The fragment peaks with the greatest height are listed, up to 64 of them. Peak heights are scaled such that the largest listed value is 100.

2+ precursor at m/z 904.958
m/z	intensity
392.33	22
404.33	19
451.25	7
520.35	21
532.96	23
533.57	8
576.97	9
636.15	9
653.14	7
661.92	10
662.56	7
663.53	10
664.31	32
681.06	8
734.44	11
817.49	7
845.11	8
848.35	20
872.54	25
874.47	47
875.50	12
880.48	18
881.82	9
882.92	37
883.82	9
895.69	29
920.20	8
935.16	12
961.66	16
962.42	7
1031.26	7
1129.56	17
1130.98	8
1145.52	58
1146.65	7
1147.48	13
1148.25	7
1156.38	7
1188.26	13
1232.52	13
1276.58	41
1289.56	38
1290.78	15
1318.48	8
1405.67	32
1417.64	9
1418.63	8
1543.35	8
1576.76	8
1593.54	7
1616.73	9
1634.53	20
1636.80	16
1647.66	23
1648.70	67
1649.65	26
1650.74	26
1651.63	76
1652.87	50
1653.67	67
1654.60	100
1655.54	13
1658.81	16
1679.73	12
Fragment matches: 404.33: y3, 848.35: y6, 1145.52: y9, 1232.52: y10, 1289.56: y11, 1417.64: y12, 392.33: b1, 520.35: b2, 664.31: b4, 874.47: b6, 1147.48: b8, 1276.58: b9, 1405.67: b10, 1129.56: b8-H2O, 1616.73: b12-H2O, 875.50: b6 M+1, 1146.65: y9 M+1, 1418.63: y12 M+1
Proposed sequence: (+304.21)-SQGSPLSWEETQR
Confidence: confident, 99%
Chemical formula: C71[13C]7H122N20[15N]2O27
Intensity explained: 32%
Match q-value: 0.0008
Measured neutral mass: 1807.901 Da
Residues whose order the peaks leave open: P5-L6, T11-R13

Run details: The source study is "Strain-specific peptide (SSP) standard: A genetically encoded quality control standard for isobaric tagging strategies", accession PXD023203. In terms of species, the sample is from Mus musculus. Experimental condition: material: liver; mixed channels: liver from 8 mouse strains (129S1/SvImJ, A/J, C57BL/6J, CAST/EiJ, NOD/ShiLtJ, NZO/HlLtJ, PWK/PhJ, WSB/EiJ). The peptides result from digestion with trypsin. For these measurements the instrument was Orbitrap Eclipse and fragmentation was done by CID. Fragment tolerance: 0.5 m/z.